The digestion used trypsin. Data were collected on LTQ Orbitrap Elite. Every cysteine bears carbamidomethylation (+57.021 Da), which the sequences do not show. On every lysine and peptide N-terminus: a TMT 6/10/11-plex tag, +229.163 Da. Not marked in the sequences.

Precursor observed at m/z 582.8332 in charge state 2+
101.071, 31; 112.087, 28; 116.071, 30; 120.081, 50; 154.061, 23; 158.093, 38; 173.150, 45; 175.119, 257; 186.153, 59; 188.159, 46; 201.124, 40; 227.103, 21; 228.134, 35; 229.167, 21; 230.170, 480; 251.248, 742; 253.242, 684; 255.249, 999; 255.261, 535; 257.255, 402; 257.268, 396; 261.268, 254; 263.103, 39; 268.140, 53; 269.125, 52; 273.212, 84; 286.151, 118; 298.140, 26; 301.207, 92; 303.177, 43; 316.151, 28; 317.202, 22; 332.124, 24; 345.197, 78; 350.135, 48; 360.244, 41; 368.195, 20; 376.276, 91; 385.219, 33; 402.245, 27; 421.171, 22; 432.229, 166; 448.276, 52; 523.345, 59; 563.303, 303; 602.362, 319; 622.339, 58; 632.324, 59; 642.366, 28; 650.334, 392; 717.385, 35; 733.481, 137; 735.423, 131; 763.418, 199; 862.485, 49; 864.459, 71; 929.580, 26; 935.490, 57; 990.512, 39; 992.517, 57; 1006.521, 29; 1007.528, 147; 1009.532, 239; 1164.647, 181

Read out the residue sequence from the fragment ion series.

A precursor at m/z 582.8332 with charge 2+ means a neutral mass of 1163.652 Da.

With water plus a proton (19.018) as the starting point, the y ladder from the C-terminus reads:
y1 175.119: +156.101 = R
y2 303.177: +128.058 = Q
y3 402.245: +99.068 = V
y5 602.362: +200.117 = possibly L/I + S, or T + V
y6 717.385: +115.023 = D
y7 864.459: +147.074 = F
Beyond the last y ion, up to the whole peptide (MH+): 300.20 = A with the terminal +229.16

Series: b; read from: N-terminus; start: a proton (1.007):
b1 301.207: +300.200 = A with the terminal +229.16
b2 448.276: +147.069 = F
b3 563.303: +115.027 = D
b4 650.334: +87.031 = S
b5 763.418: +113.084 = L/I
b6 862.485: +99.067 = V
From the final b ion to the full peptide (MH+, water subtracted): 284.16 = possibly Q + R

Record: peptide AFDSLVQR, matched; mass 1163.650 Da, calculated. These steps cannot tell L from I.

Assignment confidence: confident, 99%
Interpreted peaks: 175.119 is y1 | 303.177 is y2 | 402.245 is y3 | 602.362 is y5 | 717.385 is y6 | 864.459 is y7 | 301.207 is b1 | 448.276 is b2 | 563.303 is b3 | 650.334 is b4 | 763.418 is b5 | 862.485 is b6 | 158.093 is y1-NH3 | 286.151 is y2-NH3 | 385.219 is y3-NH3 | 632.324 is b4-H2O | 273.212 is a1 | 622.339 is a4 | 735.423 is a5 | 298.140 is internal DSL-H2O | 316.151 is internal DSL | 332.124 is internal FDS-H2O | 350.135 is internal FDS | 101.071 is Q immonium | 112.087 is R-NH3 immonium | 120.081 is F immonium | 230.170 is cleaved tag